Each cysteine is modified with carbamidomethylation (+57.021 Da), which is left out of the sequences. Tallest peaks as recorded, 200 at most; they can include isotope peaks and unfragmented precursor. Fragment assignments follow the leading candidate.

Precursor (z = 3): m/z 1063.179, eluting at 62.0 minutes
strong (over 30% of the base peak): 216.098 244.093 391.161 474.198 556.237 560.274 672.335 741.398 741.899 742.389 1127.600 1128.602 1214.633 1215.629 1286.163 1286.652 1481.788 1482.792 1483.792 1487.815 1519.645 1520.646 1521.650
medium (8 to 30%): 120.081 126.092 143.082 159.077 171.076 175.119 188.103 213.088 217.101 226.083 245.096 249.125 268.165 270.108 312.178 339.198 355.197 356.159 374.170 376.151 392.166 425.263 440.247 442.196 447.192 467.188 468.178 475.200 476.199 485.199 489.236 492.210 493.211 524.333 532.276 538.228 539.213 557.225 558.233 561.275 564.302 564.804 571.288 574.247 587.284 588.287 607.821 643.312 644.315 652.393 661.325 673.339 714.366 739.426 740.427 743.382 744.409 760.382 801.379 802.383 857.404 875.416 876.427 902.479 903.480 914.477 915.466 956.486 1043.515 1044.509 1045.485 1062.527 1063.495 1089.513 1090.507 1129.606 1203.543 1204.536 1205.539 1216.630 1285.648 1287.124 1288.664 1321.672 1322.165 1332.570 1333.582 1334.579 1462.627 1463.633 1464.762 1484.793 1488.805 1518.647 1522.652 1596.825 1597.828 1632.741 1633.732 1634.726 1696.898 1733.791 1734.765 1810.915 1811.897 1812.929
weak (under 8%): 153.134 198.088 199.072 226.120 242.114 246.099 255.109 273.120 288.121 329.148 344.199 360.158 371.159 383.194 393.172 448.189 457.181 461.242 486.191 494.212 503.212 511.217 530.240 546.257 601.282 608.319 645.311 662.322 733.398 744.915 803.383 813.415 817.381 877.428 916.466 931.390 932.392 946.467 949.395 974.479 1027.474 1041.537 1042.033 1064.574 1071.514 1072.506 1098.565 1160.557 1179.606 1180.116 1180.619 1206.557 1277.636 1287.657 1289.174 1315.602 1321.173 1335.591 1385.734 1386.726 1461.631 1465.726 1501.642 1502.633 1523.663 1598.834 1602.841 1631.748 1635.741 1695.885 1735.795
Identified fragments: y9 (1127.600), b2 (216.098), y9 iso1 (1128.602), y10 (1214.633), y10 iso1 (1215.629), int. PDYLA (560.274), b6-H2O (556.237), a2 (188.103), y2 (312.178), b6-NH3 (557.225), y1 (175.119), y6 (739.426), int. PDY (376.151), y3 (425.263), int. PDYL (489.236), b5-H2O (485.199), y7 (902.479), b6 (574.247), y9 iso2 (1129.606), y9++ (564.302), y10 iso2 (1216.630), int. PDYLAT (661.325), int. GTE-H2O (270.108), b4 (374.170), y9++ iso1 (564.804), b4-H2O (356.159), int. PDYLA iso1 (561.275), y4 (524.333), b6-NH3 iso1 (558.233), y5 (652.393), y10++ (607.821), y6 iso1 (740.427), y7 iso1 (903.480), int. APDY (447.192), b2 iso1 (217.101), b5 (503.212), b5-NH3 (486.191), b9-H2O iso1 (932.392), b2-NH3 (199.072), b2-H2O (198.088), b3 (273.120), b9-H2O (931.390), b3-H2O (255.109), a6 (546.257), b9 (949.395), y10++ iso1 (608.319), int. GTE (288.121)
Best hit: NTGTEAPDYLATVDVDPK[+86.0004]SPQYSQVIHR [90%]
PTMs: malonylation on K18 | Elemental formula: C138H211N37O50 | Explained intensity: 29% | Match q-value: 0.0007 | Order not fixed by the main ion series: N1-T2, P7-Y9, L10-K18, P20-Q21

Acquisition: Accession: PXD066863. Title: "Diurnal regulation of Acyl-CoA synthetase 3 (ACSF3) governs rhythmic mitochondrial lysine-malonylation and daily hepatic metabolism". The analysed material came from Mus musculus. The study asks how the mitochondrial enzyme ACSF3 drives daily rhythms of protein lysine malonylation and hepatic metabolism. Livers from control shRNA and Acsf3 knockdown mice were collected around the clock, spiked with a common heavy SILAC liver reference, and malonylated peptides were enriched and quantified. Peptides were produced with trypsin as the protease. The mass spectrometer used was Orbitrap Exploris 480, with HCD as the fragmentation method.